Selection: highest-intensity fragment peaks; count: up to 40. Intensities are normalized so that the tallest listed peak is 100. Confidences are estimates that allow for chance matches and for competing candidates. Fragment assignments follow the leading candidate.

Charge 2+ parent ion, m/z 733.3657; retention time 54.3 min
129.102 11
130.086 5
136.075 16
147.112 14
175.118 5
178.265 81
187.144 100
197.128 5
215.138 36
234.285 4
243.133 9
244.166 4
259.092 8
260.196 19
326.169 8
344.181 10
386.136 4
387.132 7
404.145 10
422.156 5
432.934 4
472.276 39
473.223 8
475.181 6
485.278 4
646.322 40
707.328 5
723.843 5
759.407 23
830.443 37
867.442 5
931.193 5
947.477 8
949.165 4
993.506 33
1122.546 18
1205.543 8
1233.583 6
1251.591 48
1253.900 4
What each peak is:
m/z 187.144: a2
m/z 1251.591: y10
m/z 646.322: y5
m/z 472.276: y4
m/z 830.443: y7
m/z 215.138: b2
m/z 993.506: y8
m/z 759.407: y6
m/z 260.196: y2
m/z 1122.546: y9
m/z 136.075: imm(Y)
m/z 147.112: y1
m/z 129.102: y1-18
m/z 344.181: b3
m/z 404.145: internal EEY-18
m/z 243.133: internal IE
m/z 473.223: b4
m/z 259.092: internal EE
m/z 326.169: b3-18
m/z 387.132: internal C[Propionamide]PD
m/z 1233.583: y10-18
m/z 130.086: y1-17
m/z 197.128: b2-18
m/z 422.156: internal EEY
m/z 707.328: b6
Peptide candidates: {"TIEEYAIC[Propionamide]PDLK": "strong"}
Molecular formula: C65H104N14O22S
Calculated monoisotopic mass: 1464.7170 Da
Stretches of unproven order: T1-I2, P9-D10

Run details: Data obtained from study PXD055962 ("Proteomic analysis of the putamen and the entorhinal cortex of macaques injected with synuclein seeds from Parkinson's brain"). Baboons were injected in the striatum with small or large alpha-synuclein proteopathic seeds purified from Parkinson's disease brains to study prion-like spreading in primates. Proteomics of the putamen (local) and entorhinal cortex (distant) was performed to assess temporal and spatial responses to seed injection. Protease: trypsin. The peptide ions were fragmented by HCD; the mass spectrometer was Orbitrap Fusion Lumos.